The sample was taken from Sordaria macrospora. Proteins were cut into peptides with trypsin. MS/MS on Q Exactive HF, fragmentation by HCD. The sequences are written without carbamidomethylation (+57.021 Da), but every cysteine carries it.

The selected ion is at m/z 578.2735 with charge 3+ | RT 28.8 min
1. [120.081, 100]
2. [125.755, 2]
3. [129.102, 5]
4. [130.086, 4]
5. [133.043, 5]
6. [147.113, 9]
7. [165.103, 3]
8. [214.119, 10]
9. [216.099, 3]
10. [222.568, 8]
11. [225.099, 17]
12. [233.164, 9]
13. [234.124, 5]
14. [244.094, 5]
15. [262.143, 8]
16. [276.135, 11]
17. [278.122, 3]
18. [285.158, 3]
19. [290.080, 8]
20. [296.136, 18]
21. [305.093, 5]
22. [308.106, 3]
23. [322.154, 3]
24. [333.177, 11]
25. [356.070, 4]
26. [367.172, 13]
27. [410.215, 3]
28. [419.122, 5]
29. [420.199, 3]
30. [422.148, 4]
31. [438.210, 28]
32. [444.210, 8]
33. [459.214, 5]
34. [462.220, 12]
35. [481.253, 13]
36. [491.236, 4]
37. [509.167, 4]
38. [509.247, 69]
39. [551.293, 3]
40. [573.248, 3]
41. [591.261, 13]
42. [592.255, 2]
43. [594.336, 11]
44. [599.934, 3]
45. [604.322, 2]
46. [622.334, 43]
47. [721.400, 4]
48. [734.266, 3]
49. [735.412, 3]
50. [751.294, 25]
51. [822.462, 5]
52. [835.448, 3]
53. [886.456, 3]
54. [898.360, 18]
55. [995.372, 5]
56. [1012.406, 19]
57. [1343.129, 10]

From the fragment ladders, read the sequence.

At charge 3+, a precursor m/z of 578.2735 gives a neutral mass of 1731.799 Da.

Here is the y series, read from the C-terminus and starting from water plus a proton (19.018):
y1 147.113: +128.095 = K
y2 262.143: +115.030 = D
y3 333.177: +71.034 = A
y4 462.220: +129.043 = E
y5 591.261: +129.041 = E
y6 751.294: +160.033 = C(+57.02)
y7 898.360: +147.066 = F
y8 1012.406: +114.046 = N
From the last y ion to the whole peptide (MH+): 720.40 = unidentified residues

Beginning at a proton (1.007), read the b ions from the N-terminus:
b2 225.099: +224.092 = a gap consistent with H + S
b3 296.136: +71.037 = A
b4 367.172: +71.036 = A
b5 438.210: +71.038 = A
b6 509.247: +71.037 = A
b7 622.334: +113.087 = L/I
b8 721.400: +99.066 = V
b9 835.448: +114.048 = N

Combined: [224.092 Da]AAAALVNFCEEADK. These steps give only the mass of each gap. L = Leu or Ile.

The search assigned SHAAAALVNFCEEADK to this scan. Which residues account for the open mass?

SH accounts for the 224.092 gap (calc. 224.091).
The whole peptide comes to 1731.789 Da, against 1731.799 measured.

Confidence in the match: almost certain, 99%
Fragment annotation: imm F = 120.081, y1-H2O = 129.102, y1-NH3 = 130.086, imm C(cam) = 133.043, y1 = 147.113, internal VN = 214.119, b2 = 225.099, y2 = 262.143, b3-H2O = 278.122, internal AAAA = 285.158, internal CE = 290.080, b3 = 296.136, internal FC = 308.106, y3 = 333.177, b4 = 367.172, a5 = 410.215, internal CEE = 419.122, b5-H2O = 420.199, internal NFC = 422.148, b5 = 438.210, y4-H2O = 444.210, y4 = 462.220, a6 = 481.253, b6-H2O = 491.236, b6 = 509.247, y5-H2O = 573.248, y5 = 591.261, a7 = 594.336, b7-H2O = 604.322, b7 = 622.334, b8 = 721.400, y6-NH3 = 734.266, y6 = 751.294, b9 = 835.448, y7 = 898.360, y8-NH3 = 995.372, y8 = 1012.406